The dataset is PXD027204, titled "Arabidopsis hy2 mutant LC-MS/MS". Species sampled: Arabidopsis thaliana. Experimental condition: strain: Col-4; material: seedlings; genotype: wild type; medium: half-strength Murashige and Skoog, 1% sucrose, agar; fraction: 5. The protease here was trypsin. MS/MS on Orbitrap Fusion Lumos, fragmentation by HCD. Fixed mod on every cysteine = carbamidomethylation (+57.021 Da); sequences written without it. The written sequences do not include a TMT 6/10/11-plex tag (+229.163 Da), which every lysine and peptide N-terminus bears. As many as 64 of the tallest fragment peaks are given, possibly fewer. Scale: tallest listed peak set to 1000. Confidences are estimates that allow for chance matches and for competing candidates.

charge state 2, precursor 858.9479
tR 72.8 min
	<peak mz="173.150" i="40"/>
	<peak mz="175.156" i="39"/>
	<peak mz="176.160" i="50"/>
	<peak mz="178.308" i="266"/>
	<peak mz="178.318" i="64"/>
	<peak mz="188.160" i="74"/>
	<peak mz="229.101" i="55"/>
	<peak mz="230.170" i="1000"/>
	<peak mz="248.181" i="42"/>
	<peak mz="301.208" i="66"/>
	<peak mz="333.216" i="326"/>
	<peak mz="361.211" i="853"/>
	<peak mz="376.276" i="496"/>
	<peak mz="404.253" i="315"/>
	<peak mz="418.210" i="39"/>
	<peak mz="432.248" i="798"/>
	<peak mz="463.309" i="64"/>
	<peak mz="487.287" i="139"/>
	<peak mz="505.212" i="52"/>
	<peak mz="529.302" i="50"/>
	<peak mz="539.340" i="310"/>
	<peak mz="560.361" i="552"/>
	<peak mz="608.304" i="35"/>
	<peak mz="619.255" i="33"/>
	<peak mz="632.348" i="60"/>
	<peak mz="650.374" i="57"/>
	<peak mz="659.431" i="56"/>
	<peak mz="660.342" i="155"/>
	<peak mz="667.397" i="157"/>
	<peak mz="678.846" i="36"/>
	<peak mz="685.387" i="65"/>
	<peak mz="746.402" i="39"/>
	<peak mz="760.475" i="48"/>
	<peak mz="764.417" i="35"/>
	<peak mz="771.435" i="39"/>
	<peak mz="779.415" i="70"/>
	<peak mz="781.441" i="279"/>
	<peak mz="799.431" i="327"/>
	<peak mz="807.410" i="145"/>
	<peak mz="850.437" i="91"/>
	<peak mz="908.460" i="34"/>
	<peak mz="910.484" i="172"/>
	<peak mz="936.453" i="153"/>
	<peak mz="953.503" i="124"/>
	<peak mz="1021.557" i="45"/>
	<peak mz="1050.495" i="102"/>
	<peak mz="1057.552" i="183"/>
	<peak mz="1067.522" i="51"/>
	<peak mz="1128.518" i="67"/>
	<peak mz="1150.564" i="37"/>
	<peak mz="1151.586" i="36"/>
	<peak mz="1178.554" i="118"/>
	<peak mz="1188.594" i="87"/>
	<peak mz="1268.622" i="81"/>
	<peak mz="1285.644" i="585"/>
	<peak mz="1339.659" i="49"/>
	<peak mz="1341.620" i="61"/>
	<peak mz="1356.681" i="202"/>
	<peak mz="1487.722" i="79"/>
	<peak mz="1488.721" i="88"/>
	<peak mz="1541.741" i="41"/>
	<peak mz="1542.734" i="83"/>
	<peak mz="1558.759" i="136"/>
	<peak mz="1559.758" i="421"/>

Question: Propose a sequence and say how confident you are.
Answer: MAPMFENQYK, high, 99%

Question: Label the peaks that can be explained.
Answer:
y1	376.276
y2	539.340
y3	667.397
y4	781.441
y5	910.484
y6	1057.552
y7	1188.594
y8	1285.644
y9	1356.681
y9(2+)	678.846
b1	361.211
b2	432.248
b3	529.302
b4	660.342
b5	807.410
b6	936.453
b7	1050.495
b8	1178.554
b9	1341.620
y3-NH3	650.374
y4-NH3	764.417
y8-NH3	1268.622
y9-NH3	1339.659
a1	333.216
a2	404.253
a4	632.348
a5	779.415
a6	908.460
a8	1150.564
precursor-NH3(2+)	850.437
int. PM	229.101
int. PMFE	505.212
int. PMFEN	619.255
intact tag	230.170

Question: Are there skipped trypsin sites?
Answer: Zero missed sites.